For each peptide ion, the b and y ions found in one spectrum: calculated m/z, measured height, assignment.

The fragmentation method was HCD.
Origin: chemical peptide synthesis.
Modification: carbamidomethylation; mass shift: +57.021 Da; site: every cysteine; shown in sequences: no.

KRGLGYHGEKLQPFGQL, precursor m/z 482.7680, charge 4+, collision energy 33
132.102 100 y1
260.160 1 y2
285.203 3 b2
338.200 2 b6^2
406.730 50 b7^2
435.241 10 b8^2
455.309 2 b4
456.590 6 b12^3
464.250 2 y4
488.941 20 b13^3
499.762 28 b9^2
512.330 2 b5
537.963 38 b14^3
556.970 61 b15^3
563.809 14 b10^2
599.657 17 b16^3
600.657 4 y16^3
620.352 19 b11^2
675.394 15 b6
684.381 67 b12^2
732.907 3 b13^2
806.441 2 b14^2
812.453 8 b7
834.952 7 b15^2
869.474 2 b8
998.517 4 b9

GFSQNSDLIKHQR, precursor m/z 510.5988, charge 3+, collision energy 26
175.119 2 y1
205.097 12 b2
284.669 2 y4^2
292.129 3 b3
303.178 2 y2
397.753 2 y6^2
440.236 4 y3
455.267 1 y7^2
498.783 5 y8^2
555.804 24 y9^2
568.331 3 y4
619.834 10 y10^2
663.350 100 y11^2
1110.601 1 y9

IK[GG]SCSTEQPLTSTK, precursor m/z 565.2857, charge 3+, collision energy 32
147.113 5 y1
248.160 5 y2
302.150 2 b4^2
323.692 18 y6^2
335.193 12 y3
356.229 7 b2
436.240 25 y4
443.261 3 b3
460.711 1 b7^2
549.324 11 y5
603.292 8 b4
646.377 100 y6
690.324 7 b5
774.436 8 y7
791.372 9 b6
903.478 8 y8
920.414 7 b7
1004.526 1 y9
1048.473 2 b8

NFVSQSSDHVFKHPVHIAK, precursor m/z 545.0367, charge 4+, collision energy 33
147.113 60 y1
218.150 20 y2
262.119 50 b2
332.711 25 y6^2
361.187 25 b3
401.240 20 y7^2
468.293 25 y4
534.623 15 y14^3
551.252 5 b10^2
606.320 100 y16^3
616.304 10 b16^3
639.343 25 y17^3
656.885 20 y11^2
664.414 65 y6
714.399 15 y12^2
757.915 20 y13^2
801.431 100 y14^2
865.460 15 y15^2
908.976 50 y16^2
1076.636 10 y9

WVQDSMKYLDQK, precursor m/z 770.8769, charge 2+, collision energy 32
147.113 100 y1
275.171 80 y2
286.155 76 b2
390.198 31 y3
414.214 22 b3
503.282 29 y4
666.346 51 y5
677.837 49 y11^2
794.441 20 y6
925.481 27 y7
1012.513 49 y8
1127.540 64 y9
1255.599 49 y10
1266.582 24 b10

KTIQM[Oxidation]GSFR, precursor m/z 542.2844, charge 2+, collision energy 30
175.119 20 y1
230.150 20 b2
343.234 10 b3
466.241 40 y4
613.276 40 y5
741.335 70 y6
854.419 80 y7
955.467 100 y8